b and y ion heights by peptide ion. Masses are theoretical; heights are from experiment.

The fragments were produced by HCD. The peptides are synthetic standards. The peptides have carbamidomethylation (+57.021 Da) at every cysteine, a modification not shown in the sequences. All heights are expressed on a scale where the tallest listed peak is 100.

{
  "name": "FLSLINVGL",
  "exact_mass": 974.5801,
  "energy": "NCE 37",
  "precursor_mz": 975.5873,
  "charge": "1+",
  "mzs": [261.160, 348.192, 461.276, 402.235, 189.123, 288.192, 515.319, 132.102, 574.360, 688.403, 787.471],
  "intensities": [100.0, 83.5, 9.0, 7.0, 3.8, 2.9, 1.6, 1.5, 1.4, 0.6, 0.3],
  "label": ["b2", "b3", "b4", "y4", "y2", "y3", "y5", "y1", "b5", "b6", "b7"]
}

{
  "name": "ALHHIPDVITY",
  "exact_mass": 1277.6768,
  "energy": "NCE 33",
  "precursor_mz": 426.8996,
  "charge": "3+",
  "mzs": [572.330, 182.081, 392.709, 459.246, 784.410, 883.478, 322.187, 283.129, 442.243, 185.128, 996.562, 335.195, 286.669],
  "intensities": [100.0, 93.2, 62.1, 57.9, 43.7, 37.2, 23.0, 20.9, 15.1, 3.7, 3.4, 3.3, 1.5],
  "label": ["b5", "y1", "b7(2+)", "b4", "b7", "b8", "b3", "y2", "b8(2+)", "b2", "b9", "b6(2+)", "b5(2+)"]
}

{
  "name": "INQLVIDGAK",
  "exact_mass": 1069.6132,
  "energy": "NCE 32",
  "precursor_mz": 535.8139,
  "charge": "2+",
  "mzs": [602.351, 715.435, 503.282, 843.493, 228.134, 147.113, 957.536, 275.171, 356.193, 390.198, 422.250, 218.150, 469.277],
  "intensities": [100.0, 78.0, 64.4, 60.4, 46.3, 44.7, 41.6, 41.0, 37.7, 27.7, 17.2, 5.4, 4.0],
  "label": ["y6", "y7", "y5", "y8", "b2", "y1", "y9", "y3", "b3", "y4", "y8(2+)", "y2", "b4"]
}

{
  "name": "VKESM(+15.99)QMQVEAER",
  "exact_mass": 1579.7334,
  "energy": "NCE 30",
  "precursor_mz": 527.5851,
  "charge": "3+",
  "mzs": [603.310, 504.241, 731.368, 719.339, 375.199, 175.119, 360.173, 850.380, 978.438, 304.162, 425.694, 862.409, 489.723, 228.171, 591.281, 741.340, 302.158],
  "intensities": [100.0, 83.0, 53.1, 36.7, 35.4, 20.9, 20.6, 18.9, 15.1, 12.3, 10.7, 10.6, 9.1, 8.5, 7.1, 4.9, 2.7],
  "label": ["y5", "y4", "y6", "b6", "y3", "y1", "b6(2+)", "b7", "b8", "y2", "b7(2+)", "y7", "b8(2+)", "b2", "b5", "y12(2+)", "y5(2+)"]
}

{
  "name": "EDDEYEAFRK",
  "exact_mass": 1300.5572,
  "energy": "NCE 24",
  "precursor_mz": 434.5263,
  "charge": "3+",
  "mzs": [529.251, 407.216, 586.765, 521.319, 471.738, 261.163, 650.362, 245.077, 325.685, 450.282, 813.425, 147.113, 225.645, 360.104, 303.214],
  "intensities": [100.0, 89.5, 42.8, 37.6, 31.1, 24.9, 20.8, 20.0, 17.9, 13.4, 7.3, 7.2, 5.6, 3.5, 1.4],
  "label": ["y8(2+)", "y6(2+)", "y9(2+)", "y4", "y7(2+)", "y4(2+)", "y5", "b2", "y5(2+)", "y3", "y6", "y1", "y3(2+)", "b3", "y2"]
}

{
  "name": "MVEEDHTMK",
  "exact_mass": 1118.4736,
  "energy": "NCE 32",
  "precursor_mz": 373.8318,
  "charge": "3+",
  "mzs": [147.113, 379.201, 889.372, 516.260, 760.329, 278.153, 631.287, 258.634, 231.116, 316.147, 445.190, 380.668],
  "intensities": [100.0, 64.5, 53.5, 52.5, 47.7, 36.3, 34.2, 15.7, 14.9, 8.2, 3.8, 3.3],
  "label": ["y1", "y3", "y7", "y4", "y6", "y2", "y5", "y4(2+)", "b2", "y5(2+)", "y7(2+)", "y6(2+)"]
}

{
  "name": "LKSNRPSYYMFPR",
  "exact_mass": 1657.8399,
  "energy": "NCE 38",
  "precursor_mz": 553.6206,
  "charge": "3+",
  "mzs": [709.338, 773.385, 175.119, 1060.492, 550.281, 713.344, 272.172, 419.240, 665.822, 963.439, 242.186, 876.407, 694.345, 608.800],
  "intensities": [100.0, 33.2, 32.5, 25.0, 10.0, 8.7, 8.6, 8.5, 7.2, 4.6, 3.5, 3.2, 2.9, 2.7],
  "label": ["y11(2+)", "y12(2+)", "y1", "y8", "y4", "y5", "y2", "y3", "y10(2+)", "y7", "b2", "y6", "b11(2+)", "y9(2+)"]
}

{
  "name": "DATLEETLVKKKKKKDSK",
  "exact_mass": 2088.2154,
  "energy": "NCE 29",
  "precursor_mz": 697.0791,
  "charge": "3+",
  "mzs": [845.017, 901.559, 952.083, 780.496, 288.119, 187.071, 234.145, 715.974, 928.546, 733.457, 349.172, 861.552, 608.909, 605.362, 989.647, 477.267, 147.113, 871.033, 665.451, 401.203, 1117.742, 972.062, 559.374, 530.246, 495.327, 678.890, 1216.810, 742.938, 659.288, 806.985],
  "intensities": [100.0, 66.1, 47.6, 36.6, 32.6, 26.0, 25.6, 17.3, 16.4, 5.8, 4.6, 4.5, 4.4, 4.1, 3.9, 3.3, 3.3, 3.2, 3.0, 3.0, 2.8, 2.6, 2.5, 2.2, 2.1, 1.9, 1.4, 1.3, 1.2, 1.1],
  "label": ["y14(2+)", "y15(2+)", "y16(2+)", "y13(2+)", "b3", "b2", "y2", "y12(2+)", "b16(2+)", "y6", "y3", "y7", "y10(2+)", "y5", "y8", "y4", "y1", "b15(2+)", "y11(2+)", "b4", "y9", "b17(2+)", "y9(2+)", "b5", "y8(2+)", "b12(2+)", "y10", "b13(2+)", "b6", "b14(2+)"]
}

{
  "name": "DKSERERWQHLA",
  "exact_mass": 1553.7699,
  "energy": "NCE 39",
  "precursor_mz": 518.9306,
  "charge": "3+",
  "mzs": [676.826, 608.297, 203.139, 656.331, 544.268, 451.228, 244.129, 166.084, 340.198, 616.305, 1215.587, 548.294, 745.348, 612.815, 373.177, 331.161],
  "intensities": [100.0, 80.7, 31.8, 28.5, 16.8, 16.3, 9.4, 6.8, 6.6, 5.5, 4.8, 3.8, 3.3, 3.3, 2.4, 2.0],
  "label": ["b10(2+)", "b9(2+)", "y2", "y10(2+)", "b8(2+)", "b7(2+)", "b2", "b3(2+)", "y3", "b5", "b9", "y8(2+)", "b6", "y9(2+)", "b6(2+)", "b3"]
}

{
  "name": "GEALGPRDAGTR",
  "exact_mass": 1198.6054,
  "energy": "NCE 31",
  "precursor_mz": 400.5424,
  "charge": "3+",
  "mzs": [507.278, 415.217, 471.759, 187.071, 404.225, 175.119, 258.108, 386.707, 519.252, 333.188, 571.799, 338.180, 276.167, 398.701],
  "intensities": [100.0, 68.2, 43.8, 35.6, 16.8, 16.1, 12.2, 11.6, 5.8, 2.9, 1.5, 1.2, 0.7, 0.5],
  "label": ["y10(2+)", "y8(2+)", "y9(2+)", "b2", "y4", "y1", "b3", "y7(2+)", "y5", "y3", "y11(2+)", "y6(2+)", "y2", "b8(2+)"]
}

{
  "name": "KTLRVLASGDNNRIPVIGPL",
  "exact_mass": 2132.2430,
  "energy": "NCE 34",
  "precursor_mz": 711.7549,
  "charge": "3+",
  "mzs": [229.155, 953.055, 868.002, 286.176, 924.544, 713.400, 769.942, 1041.605, 711.889, 818.468, 399.260, 132.102, 595.381, 499.335, 1003.081, 635.349, 817.965, 598.404, 578.328, 391.766],
  "intensities": [100.0, 44.2, 43.8, 33.7, 26.0, 25.2, 11.1, 5.7, 4.5, 3.8, 3.7, 3.7, 2.3, 1.5, 0.9, 0.9, 0.7, 0.7, 0.6, 0.6],
  "label": ["y2", "b18(2+)", "b16(2+)", "y3", "b17(2+)", "b13(2+)", "b14(2+)", "b10", "y14(2+)", "b15(2+)", "y4", "y1", "y6", "b4", "y19(2+)", "b12(2+)", "y16(2+)", "b5", "b11(2+)", "b7(2+)"]
}

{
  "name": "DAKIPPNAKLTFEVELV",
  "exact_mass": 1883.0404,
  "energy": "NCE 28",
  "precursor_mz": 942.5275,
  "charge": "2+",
  "mzs": [428.250, 315.166, 827.446, 1456.805, 883.988, 728.906, 807.436, 231.170, 762.925, 525.303, 885.014, 118.086],
  "intensities": [100.0, 38.5, 27.5, 25.5, 24.3, 13.9, 8.6, 7.7, 6.5, 6.0, 4.9, 3.6],
  "label": ["b4", "b3", "b15(2+)", "y13", "b16(2+)", "y13(2+)", "b8", "y2", "b14(2+)", "b5", "y16(2+)", "y1"]
}